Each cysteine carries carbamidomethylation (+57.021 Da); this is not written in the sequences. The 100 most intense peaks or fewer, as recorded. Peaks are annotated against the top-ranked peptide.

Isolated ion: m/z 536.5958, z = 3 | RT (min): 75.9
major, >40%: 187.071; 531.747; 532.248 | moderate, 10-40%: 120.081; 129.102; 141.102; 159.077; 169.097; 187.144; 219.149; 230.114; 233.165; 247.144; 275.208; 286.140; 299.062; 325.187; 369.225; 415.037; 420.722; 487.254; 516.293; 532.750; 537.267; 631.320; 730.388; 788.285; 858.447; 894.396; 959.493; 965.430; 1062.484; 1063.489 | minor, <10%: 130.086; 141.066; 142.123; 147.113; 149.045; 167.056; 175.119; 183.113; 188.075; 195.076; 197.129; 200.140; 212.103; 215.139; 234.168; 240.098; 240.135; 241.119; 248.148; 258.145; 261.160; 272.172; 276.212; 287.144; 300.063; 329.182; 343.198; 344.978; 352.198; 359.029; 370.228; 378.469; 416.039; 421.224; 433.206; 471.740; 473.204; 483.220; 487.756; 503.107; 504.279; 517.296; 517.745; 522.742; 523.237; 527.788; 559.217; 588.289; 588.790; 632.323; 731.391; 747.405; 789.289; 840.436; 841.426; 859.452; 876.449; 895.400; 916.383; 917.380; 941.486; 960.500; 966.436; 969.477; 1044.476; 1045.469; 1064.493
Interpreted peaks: 147.113 y1 +K; 275.208 y2 +K; 504.279 y4 +ND; 894.396 y7 +GW[+31.9898]D; 965.430 y8 +A; 483.220 y8(2+); 1062.484 y9 +P; 531.747 y9(2+); 588.289 y10(2+) +I; 187.071 b2 +DA; 286.140 b3 +V; 433.206 b4 +F; 129.102 y1-18; 130.086 y1-17; 487.254 y4-17; 1044.476 y9-18; 522.742 y9-18(2+); 159.077 a2; 258.145 a3; 141.102 internal PA-28; 169.097 internal PA; 219.149 internal VF-28; 233.165 internal FI-28; 247.144 internal VF; 261.160 internal FI; 559.217 internal PAGW[+31.9898]D; 120.081 Imm-F; 188.075 b2 13C; 234.168 internal FI-28 13C; 248.148 internal VF 13C; 276.212 y2 13C; 287.144 b3 13C; 532.248 y9(2+) 13C; 532.750 y9(2+) 13C2; 588.790 y10(2+) 13C; 895.400 y7 13C; 966.436 y8 13C; 1063.489 y9 13C; 1064.493 y9 13C2
Assignment: DAVFIPAGW[+31.9898]DNDKK - probable, 90%
Mods: dioxidation on W9 | Calculated mass: 1606.7627 Da | Precursor mass error: +1.8 ppm | Share of listed intensity explained: 55% | Cleavages seen: 9 of 13 | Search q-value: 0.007 | Protein's organism: Homo sapiens | Residues the ladder does not order: D1-A2, G8-D10, N11-D12

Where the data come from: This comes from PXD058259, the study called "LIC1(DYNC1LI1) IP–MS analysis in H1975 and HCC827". Source organism: Homo sapiens. Sample details: strain: NCI-H1975; material: cell lysate immunoprecipitate; extract: anti-V5 immunoprecipitation, in-gel digest. The digesting enzyme was trypsin. For these spectra the fragmentation method was HCD.